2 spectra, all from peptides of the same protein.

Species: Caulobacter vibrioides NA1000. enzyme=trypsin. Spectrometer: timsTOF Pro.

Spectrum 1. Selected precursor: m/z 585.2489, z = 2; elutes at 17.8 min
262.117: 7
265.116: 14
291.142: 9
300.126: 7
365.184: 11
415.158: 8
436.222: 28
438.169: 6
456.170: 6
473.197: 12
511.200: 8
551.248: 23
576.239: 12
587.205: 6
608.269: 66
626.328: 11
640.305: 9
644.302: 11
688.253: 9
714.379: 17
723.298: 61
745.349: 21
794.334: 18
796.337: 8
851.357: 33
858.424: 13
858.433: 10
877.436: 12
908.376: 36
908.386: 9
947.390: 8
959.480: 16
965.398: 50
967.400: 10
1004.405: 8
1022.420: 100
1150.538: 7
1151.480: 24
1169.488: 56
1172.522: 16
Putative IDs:
  FGGGGADGDASMK (high)
Fragment ions:
b3: 262.117
y3: 365.184
y4: 436.222
y5: 551.248
p-18^2+: 576.239
y6: 608.269
y7: 723.298
y8: 794.334
y9: 851.357
y10: 908.376
y11-18: 947.390
y11: 965.398
y12-18: 1004.405
y12: 1022.420
p: 1169.488

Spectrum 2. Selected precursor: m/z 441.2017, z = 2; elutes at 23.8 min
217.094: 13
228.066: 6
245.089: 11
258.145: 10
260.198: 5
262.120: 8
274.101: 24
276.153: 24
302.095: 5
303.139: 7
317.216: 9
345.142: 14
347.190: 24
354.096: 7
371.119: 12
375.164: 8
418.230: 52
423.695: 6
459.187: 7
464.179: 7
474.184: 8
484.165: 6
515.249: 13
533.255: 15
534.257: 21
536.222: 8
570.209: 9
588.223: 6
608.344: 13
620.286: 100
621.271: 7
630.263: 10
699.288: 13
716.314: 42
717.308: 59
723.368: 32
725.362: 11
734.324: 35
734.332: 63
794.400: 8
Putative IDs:
  FNSDAAEK (high)
Fragment ions:
b2-17: 245.089
y2-18: 258.145
b2: 262.120
SDA internal: 274.101
y2: 276.153
SDAA internal: 345.142
y3: 347.190
y4: 418.230
b4: 464.179
y5-18: 515.249
y5: 533.255
y6: 620.286
y7-18: 716.314
y7-17: 717.308
y7: 734.332

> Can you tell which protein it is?
Pyruvate, phosphate dikinase (CCNA_01538, A0A0H3C7L8).

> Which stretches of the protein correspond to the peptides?
FGGGGADGDASMK (15-27), FNSDAAEK (429-436).

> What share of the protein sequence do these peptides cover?
The covered part amounts to 21 of 896 residues (2%).